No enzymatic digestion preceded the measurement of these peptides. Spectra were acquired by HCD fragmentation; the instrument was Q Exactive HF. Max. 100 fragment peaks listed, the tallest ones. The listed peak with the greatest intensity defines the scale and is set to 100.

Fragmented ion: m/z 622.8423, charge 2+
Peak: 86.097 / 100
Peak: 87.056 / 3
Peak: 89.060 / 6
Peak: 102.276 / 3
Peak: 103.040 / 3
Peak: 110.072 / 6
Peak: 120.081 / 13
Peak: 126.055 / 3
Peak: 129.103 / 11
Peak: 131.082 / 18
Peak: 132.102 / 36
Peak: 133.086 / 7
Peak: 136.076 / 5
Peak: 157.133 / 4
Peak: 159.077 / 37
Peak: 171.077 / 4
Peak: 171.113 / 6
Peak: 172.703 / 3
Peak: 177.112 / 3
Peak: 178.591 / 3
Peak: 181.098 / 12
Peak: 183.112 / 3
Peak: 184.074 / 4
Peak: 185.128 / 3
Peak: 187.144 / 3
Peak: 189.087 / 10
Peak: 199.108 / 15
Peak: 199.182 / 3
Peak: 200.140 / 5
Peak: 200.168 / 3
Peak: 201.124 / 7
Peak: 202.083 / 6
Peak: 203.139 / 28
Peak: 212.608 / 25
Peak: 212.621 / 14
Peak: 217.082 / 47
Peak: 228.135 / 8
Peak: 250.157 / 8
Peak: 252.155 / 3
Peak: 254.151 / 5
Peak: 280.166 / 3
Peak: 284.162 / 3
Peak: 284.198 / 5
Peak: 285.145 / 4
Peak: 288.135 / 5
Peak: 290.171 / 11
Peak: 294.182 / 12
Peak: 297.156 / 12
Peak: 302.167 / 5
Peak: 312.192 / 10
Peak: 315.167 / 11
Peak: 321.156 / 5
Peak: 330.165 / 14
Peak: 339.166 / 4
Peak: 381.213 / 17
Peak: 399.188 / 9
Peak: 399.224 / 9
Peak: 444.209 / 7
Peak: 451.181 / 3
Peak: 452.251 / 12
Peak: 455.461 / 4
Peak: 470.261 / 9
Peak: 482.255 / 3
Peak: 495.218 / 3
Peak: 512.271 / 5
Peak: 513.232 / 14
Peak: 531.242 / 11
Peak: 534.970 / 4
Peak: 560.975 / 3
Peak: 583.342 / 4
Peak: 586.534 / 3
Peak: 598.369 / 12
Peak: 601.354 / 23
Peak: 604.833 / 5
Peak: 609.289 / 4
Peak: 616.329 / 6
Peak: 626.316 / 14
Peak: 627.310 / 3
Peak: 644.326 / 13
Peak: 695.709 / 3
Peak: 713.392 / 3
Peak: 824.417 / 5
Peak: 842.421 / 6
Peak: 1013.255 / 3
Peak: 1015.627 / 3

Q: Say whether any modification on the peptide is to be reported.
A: Negative.

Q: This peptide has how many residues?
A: Length: 12 residues.

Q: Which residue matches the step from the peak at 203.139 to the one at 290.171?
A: Taking the difference yields 87.032, in agreement with serine (S), residue mass 87.032.

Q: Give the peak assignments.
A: imm(L/I) (86.097); b2 (217.082); internal SA (159.077); y1 (132.102); y2 (203.139); y6 (601.354); internal SA-CO (131.082); internal PT (199.108); b5-H2O (513.232); b6-H2O (626.316); b3 (330.165); b6 (644.326); internal LPT-H2O (294.182); internal PT-H2O (181.098); internal INS-H2O (297.156); internal INS (315.167); y3 (290.171); b5 (531.242); internal LPT (312.192); a2 (189.087); internal SLPT (399.224); internal PTISA (470.261); internal IN (228.135); internal SL (201.124); b4 (444.209); internal PT-CO (171.113); b8 (842.421); a6 (616.329); internal NS (202.083); internal IN-CO (200.140); b8-H2O (824.417); internal NS-H2O (184.074); y6-H2O (583.342); y2-H2O (185.128); internal SL-H2O (183.112); imm(N) (87.056)

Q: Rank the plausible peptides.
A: SEINSLPTISAL
P(correct): 99%
Could also be: none close

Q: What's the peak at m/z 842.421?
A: m/z 842.421 is b8: the first 8 residues (SEINSLPT), charge 1+.

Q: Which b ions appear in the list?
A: b2, b3, b4, b5, b6 and b8.

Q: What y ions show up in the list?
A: y1, y2, y3 and y6.